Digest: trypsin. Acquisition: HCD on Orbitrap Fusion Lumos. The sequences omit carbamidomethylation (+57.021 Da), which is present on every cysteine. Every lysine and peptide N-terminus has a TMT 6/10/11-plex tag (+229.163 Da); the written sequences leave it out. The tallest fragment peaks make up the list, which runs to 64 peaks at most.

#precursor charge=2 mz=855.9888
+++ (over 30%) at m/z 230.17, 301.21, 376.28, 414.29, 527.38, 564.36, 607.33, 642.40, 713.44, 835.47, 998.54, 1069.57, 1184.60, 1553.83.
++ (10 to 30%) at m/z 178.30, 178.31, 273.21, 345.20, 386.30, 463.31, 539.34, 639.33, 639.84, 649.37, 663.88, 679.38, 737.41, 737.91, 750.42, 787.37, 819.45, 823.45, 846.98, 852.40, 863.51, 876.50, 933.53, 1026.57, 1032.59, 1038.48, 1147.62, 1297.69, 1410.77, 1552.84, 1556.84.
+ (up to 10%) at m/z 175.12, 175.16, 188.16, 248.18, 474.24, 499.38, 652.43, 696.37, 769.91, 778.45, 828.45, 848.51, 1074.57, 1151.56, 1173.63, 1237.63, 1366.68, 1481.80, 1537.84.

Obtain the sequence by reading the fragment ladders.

For the precursor at m/z 855.9888 in charge state 2+, the neutral mass is 1709.963 Da.

The y series goes from the C-terminus, and its starting value is water plus a proton (19.018):
y1 376.28: +357.26 = K(+229.16)
y2 463.31: +87.03 = S
y3 564.36: +101.05 = T
y4 679.38: +115.02 = D
y5 778.45: +99.07 = V
y6 835.47: +57.02 = G
y7 998.54: +163.07 = Y
y8 1069.57: +71.03 = A
y9 1184.60: +115.03 = D
y10 1297.69: +113.09 = L/I
y11 1410.77: +113.08 = L/I
Difference between MH+ and the last y ion: 300.20 = A with the terminal +229.16

Starting from a proton (1.007), the b series reads from the N-terminus:
b1 301.21: +300.20 = A with the terminal +229.16
b2 414.29: +113.08 = L/I
b3 527.38: +113.09 = L/I
b4 642.40: +115.02 = D
b5 713.44: +71.04 = A
b6 876.50: +163.06 = Y
b7 933.53: +57.03 = G
b8 1032.59: +99.06 = V
b9 1147.62: +115.03 = D
Between the last b ion and the whole peptide (MH+ - H2O): 545.34 = an open gap

The peptide that matches is ALIDAYGVDTSK, with a calculated mass of 1709.961 Da. The masses do not tell L from I, so that choice is not read from the ladders.

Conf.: very strong
Annotation: 642.40 (b4); 230.17 (tag ion); 414.29 (b2); 564.36 (y3); 1069.57 (y8); 376.28 (y1); 835.47 (y6); 301.21 (b1); 998.54 (y7); 1184.60 (y9); 713.44 (b5); 527.38 (b3); 1147.62 (b9); 1297.69 (y10); 679.38 (y4); 463.31 (y2); 933.53 (b7); 876.50 (b6); 273.21 (a1); 1410.77 (y11); 1032.59 (b8); 846.98 (p-H2O++); 386.30 (a2); 778.45 (y5); 499.38 (a3); 848.51 (a6)